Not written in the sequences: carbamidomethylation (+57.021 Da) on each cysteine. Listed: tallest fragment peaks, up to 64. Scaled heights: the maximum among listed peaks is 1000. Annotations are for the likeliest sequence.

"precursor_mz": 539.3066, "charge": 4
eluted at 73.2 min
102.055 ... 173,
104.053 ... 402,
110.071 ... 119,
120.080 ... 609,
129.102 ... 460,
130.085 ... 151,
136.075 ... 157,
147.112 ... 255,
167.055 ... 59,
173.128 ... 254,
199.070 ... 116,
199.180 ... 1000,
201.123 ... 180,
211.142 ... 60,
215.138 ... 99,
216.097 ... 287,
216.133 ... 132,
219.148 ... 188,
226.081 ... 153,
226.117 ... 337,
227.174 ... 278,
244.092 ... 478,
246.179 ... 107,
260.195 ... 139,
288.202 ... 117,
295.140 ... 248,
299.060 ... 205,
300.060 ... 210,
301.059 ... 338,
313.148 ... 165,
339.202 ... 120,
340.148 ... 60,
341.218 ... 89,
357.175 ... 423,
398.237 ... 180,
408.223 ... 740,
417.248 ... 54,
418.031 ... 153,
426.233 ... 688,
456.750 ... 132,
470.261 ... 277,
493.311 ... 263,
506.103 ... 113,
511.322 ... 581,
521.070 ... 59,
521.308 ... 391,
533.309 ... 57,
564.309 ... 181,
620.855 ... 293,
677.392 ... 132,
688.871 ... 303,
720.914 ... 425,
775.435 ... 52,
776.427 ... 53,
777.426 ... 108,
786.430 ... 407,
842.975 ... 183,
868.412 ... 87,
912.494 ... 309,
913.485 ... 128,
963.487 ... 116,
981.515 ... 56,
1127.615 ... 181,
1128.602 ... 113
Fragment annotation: y1+ +K 147.112; y2+ +I 260.195; y4+ +CI 533.309; y6+ +EI 775.435; y7+ +H 912.494; y7++ 456.750; y9+ +SK 1127.615; y9++ 564.309; y10++ +I 620.855; y11++ +I 677.392; y12++ +S 720.914; y13++ +M 786.430; y14++ +I 842.975; b2+ +LI 227.174; b3+ +N 341.218; b4+ +E 470.261; y1-H2O+ 129.102; y1-NH3+ 130.085; y13-H2O++ 777.426; a2+ 199.180; internal INE 357.175; immonium E 102.055; immonium M 104.053; immonium H 110.071
Suggested sequence: LINEIMSIISKHEICIIK - almost certain, 99%
Mods: only the fixed ones
Mass error: +1.0 ppm
Matched intensity: 42%
Cleavages seen: 13 of 17
Precursor neutral mass: 2153.197 Da
Order not shown by the fragments: S10-K11, E13-I14, C15-I16

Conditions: Material from Homo sapiens was analysed. The sample: material: ejaculated spermatozoa. The peptides result from digestion with trypsin. For these spectra the fragmentation method was HCD.